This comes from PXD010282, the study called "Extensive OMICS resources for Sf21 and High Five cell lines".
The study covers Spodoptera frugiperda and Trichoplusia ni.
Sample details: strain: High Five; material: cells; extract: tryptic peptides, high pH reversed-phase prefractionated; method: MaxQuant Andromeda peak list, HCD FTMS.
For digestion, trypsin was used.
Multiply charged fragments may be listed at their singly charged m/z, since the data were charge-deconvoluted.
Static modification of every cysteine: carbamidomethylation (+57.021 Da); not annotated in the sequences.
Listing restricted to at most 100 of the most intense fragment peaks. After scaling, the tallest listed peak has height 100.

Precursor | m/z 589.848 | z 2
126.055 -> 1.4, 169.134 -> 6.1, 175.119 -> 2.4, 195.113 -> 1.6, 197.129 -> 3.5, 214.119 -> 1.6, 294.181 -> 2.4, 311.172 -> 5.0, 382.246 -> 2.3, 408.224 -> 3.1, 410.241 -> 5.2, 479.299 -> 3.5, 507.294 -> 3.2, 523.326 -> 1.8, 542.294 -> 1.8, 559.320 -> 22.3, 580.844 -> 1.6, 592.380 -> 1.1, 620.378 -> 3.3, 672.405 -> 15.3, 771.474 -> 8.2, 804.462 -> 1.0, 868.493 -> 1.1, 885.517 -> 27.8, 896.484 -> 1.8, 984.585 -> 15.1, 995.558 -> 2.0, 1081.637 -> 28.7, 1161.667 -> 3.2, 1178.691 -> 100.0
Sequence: PPVNVLPSLSR
Confidence: 0.99
Mods: none | Elemental formula: C53H91N15O15 | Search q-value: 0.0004
Explained peaks:
  169.134 int PV-CO
  175.119 y1
  195.113 b2
  197.129 int PV
  214.119 int VN
  294.181 b3
  311.172 int PVN
  408.224 b4
  410.241 int PVNV
  479.299 a5
  507.294 b5
  523.326 int PVNVL
  542.294 y5-NH3
  559.320 y5
  580.844 precursor-H2O++
  592.380 a6
  620.378 b6
  672.405 y6
  771.474 y7
  804.462 b8
  868.493 y8-NH3
  885.517 y8
  984.585 y9
  1081.637 y10
  1178.691 precursor